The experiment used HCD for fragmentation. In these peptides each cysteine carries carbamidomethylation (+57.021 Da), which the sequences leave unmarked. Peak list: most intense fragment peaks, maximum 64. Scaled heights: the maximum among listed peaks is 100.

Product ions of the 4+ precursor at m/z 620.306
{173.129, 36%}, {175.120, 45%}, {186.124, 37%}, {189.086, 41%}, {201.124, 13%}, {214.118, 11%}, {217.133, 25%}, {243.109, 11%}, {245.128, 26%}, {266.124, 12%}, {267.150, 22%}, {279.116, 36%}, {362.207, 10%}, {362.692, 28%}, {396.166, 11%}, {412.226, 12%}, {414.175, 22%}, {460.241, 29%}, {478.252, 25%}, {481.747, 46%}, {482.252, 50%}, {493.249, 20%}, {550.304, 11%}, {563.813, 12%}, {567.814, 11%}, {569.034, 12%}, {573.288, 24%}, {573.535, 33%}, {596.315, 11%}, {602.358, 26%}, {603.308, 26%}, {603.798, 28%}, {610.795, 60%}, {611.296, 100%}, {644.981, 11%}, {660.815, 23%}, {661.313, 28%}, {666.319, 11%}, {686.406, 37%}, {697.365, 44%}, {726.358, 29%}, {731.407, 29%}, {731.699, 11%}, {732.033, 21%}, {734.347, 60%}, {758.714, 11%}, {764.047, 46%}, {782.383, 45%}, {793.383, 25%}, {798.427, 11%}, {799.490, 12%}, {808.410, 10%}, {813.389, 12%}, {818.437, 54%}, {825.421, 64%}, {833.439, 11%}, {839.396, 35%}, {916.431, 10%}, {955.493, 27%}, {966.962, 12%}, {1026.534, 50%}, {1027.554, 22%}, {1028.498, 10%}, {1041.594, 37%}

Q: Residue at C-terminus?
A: Residue: arginine (R).

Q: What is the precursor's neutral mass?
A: (m/z − 1.00728) × 4 = 2477.195 Da.

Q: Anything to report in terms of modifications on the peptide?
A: Yes, specifically deamidation on N11.

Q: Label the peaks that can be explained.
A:
mz,ion
175.120,y1 +R
602.358,y5
731.407,y6 +E
818.437,y7 +S
955.493,y8 +H
478.252,y8^2
603.308,y10^2 +SY
660.815,y11^2 +N[Deamidated]
734.347,y12^2 +F
916.431,y15^2 +HQV
611.296,y15^3
966.962,y16^2 +T
644.981,y16^3
731.699,y18^3 +FL
764.047,y19^3 +P
573.288,y19^4
189.086,b2 +TS
839.396,y14-17^2
362.207,internal FLT
573.535,y19^4 iso1
661.313,y11^2 iso1
732.033,y18^3 iso1

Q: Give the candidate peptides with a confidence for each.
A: TSPFLTHQVFN[Deamidated]SYHSETNIVR
Posterior probability: 99%